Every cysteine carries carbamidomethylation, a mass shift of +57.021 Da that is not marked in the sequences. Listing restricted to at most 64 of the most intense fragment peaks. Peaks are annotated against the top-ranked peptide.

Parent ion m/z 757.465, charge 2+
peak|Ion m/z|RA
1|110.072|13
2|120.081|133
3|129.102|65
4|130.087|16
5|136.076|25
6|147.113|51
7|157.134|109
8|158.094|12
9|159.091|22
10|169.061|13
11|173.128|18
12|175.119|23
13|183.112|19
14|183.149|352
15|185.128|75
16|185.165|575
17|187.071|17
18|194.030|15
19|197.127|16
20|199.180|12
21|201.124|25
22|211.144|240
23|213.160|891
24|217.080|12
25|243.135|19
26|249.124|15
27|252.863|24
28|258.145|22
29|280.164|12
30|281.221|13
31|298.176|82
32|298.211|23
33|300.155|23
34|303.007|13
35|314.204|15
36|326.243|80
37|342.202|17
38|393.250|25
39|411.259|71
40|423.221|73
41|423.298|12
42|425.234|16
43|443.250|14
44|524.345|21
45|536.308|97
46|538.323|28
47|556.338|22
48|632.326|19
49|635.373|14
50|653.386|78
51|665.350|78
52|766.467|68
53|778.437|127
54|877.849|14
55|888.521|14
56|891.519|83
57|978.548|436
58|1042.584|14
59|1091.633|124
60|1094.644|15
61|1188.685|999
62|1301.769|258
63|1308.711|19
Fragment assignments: y1+ +K 147.113, y3+ +FE 423.221, y4+ +L 536.308, y5+ +E 665.350, y6+ +I 778.437, y7+ +L 891.519, y8+ +S 978.548, y9+ +I 1091.633, y10+ +P 1188.685, y11+ +L 1301.769, b2+ +VI 213.160, b3+ +L 326.243, b4+ +P 423.298, y1-H2O+ 129.102, y1-NH3+ 130.087, y2-H2O+ 258.145, a2+ 185.165, internal IS-CO 173.128, internal IS-H2O 183.112, internal LP-CO 183.149, internal IS 201.124, internal LP 211.144, internal IE 243.135, internal PIS-H2O 280.164, internal PIS 298.176, internal LPIS 411.259, internal SLIE 443.250, internal PISLI 524.345, internal PISLIE 653.386, F immonium 120.081
Peptide call: VILPISLIELFEK 99%
Modifications: none
Explained intensity: 87%
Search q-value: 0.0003
From protein: Nuclear cap-binding protein subunit 1 (NEMVEDRAFT_v1g193215, A7ST09)
Species: Nematostella vectensis
Neutral mass: 1512.915 Da
Order taken from the database: V1-I2, F11-E12

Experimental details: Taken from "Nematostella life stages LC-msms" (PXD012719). The sample is from Nematostella vectensis. Cleavage enzyme: trypsin. The instrument was Q Exactive. These are deconvoluted peaks, so an ion of higher charge, the precursor included, can appear at its 1+ m/z.